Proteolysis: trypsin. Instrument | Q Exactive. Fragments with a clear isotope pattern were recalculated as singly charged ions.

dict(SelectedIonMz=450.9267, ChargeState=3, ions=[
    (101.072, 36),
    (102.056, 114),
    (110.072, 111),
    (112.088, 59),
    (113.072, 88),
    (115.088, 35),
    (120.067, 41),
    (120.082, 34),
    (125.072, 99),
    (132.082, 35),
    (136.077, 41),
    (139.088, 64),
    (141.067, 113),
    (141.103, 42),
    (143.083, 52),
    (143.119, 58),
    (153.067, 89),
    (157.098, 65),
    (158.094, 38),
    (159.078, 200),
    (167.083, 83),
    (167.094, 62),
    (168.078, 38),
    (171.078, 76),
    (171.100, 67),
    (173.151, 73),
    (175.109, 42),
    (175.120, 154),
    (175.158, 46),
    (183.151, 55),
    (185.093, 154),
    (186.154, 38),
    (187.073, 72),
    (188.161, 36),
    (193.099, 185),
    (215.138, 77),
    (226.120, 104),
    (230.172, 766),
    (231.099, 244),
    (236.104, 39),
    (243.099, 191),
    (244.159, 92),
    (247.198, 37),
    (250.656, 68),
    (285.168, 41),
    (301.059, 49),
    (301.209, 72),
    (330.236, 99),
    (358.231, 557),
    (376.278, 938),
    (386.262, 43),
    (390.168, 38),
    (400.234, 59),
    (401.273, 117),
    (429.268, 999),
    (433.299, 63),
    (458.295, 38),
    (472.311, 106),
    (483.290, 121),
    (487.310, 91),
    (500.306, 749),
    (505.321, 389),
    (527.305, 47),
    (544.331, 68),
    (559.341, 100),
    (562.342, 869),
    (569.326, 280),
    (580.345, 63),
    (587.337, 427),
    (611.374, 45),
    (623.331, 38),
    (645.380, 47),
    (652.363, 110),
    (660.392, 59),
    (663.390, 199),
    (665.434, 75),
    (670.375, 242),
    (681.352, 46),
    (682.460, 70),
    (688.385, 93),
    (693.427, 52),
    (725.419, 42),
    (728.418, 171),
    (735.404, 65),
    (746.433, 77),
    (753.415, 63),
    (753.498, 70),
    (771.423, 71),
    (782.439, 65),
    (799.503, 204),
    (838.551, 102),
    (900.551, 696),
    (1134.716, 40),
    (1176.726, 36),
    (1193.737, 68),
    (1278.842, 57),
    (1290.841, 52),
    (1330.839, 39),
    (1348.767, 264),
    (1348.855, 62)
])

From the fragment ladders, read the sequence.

The precursor at m/z 450.9267 with charge 3+ has a neutral mass of 1349.758 Da.

Beginning at water plus a proton (19.018), read the y ions from the C-terminus:
y1 376.278: +357.260 = K(+229.16)
y2 505.321: +129.043 = E
y3 562.342: +57.021 = G
y4 663.390: +101.048 = T
Beyond the last y ion, up to the whole peptide (MH+): 687.38 = a stretch that the mass alone does not identify

b ladder from the N-terminus, baseline proton = 1.007:
b1 358.231: +357.224 = Q with the terminal +229.16
b2 429.268: +71.037 = A
b3 500.306: +71.038 = A
b4 587.337: +87.031 = S
b5 688.385: +101.048 = T

The matched sequence, [TMT6plex]-QAASTTGEK[TMT6plex], has a theoretical mass of 1349.756 Da.

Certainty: near certain, 99%
Labelled peaks: Imm-Q (101.07), Imm-E (102.06), internal AA-CO (115.09), internal AS-H2O (141.07), internal AA (143.08), internal AS (159.08), internal GE (187.07), tag ion (230.17), y2-H2O^2 (244.16), a1 (330.24), b1 (358.23), y1 (376.28), a2 (401.27), b2 (429.27), a3 (472.31), y2-H2O (487.31), b3 (500.31), y2 (505.32), y3-H2O (544.33), a4 (559.34), y3 (562.34), b4-H2O (569.33), b4 (587.34), y4-H2O (645.38), a5 (660.39), y4 (663.39), b5-H2O (670.38), b5 (688.39), y5-H2O (746.43), b6-H2O (771.42)